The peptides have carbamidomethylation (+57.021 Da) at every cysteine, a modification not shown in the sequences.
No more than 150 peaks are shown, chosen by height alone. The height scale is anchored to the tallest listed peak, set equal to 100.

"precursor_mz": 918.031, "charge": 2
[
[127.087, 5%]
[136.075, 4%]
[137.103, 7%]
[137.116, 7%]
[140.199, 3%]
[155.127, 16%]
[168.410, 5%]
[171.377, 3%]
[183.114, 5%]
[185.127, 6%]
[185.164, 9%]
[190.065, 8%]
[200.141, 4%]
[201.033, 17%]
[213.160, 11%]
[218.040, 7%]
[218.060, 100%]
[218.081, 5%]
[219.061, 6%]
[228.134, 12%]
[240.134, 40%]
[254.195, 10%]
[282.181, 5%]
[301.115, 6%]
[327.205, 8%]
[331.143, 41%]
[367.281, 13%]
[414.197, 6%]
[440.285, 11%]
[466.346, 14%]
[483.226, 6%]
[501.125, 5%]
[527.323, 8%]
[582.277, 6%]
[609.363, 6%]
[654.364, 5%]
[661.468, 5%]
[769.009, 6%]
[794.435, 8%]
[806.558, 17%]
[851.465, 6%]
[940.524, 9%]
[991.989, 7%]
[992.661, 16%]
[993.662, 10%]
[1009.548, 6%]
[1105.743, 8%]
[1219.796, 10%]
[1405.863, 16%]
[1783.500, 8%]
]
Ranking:
#1 GCIVDANLSVLNLVIVK(+8)	0.99
Molecular formula: C75[13C]6H143N19[15N]2O24S
Monoisotopic mass: 1834.0478 Da
Backbone bonds with an ion: 11 of 16
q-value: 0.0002
Source protein: Small ribosomal subunit protein eS6 (RPS6, P62753)
Neutral mass: 1834.047 Da
Stretches of unproven order: G1-C2, D5-A6, S9-V10, L11-L13
Peak identities:
  137.116 y1-18
  155.127 y1
  185.164 internal IV-28
  190.065 a2
  200.141 internal NL-28
  213.160 internal IV
  218.060 b2
  219.061 b2 isotope
  228.134 internal NL
  254.195 y2
  301.115 internal DAN
  327.205 internal VLN
  331.143 b3
  367.281 y3
  414.197 internal DANL
  440.285 internal VLNL
  466.346 y4
  806.558 y7
  992.661 y9
  993.662 y9 isotope
  1105.743 y10
  1219.796 y11
  1405.863 y13

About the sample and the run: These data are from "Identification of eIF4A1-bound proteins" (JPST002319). The sample was prepared from Homo sapiens. Experimental condition: strain: HEK293; material: cells; extract: streptavidin pulldown; silac mix: light naive cells vs heavy SBP-tagged eIF4A1-expressing cells. The proteins underwent trypsin digestion. The experiment used Q Exactive as its mass spectrometer.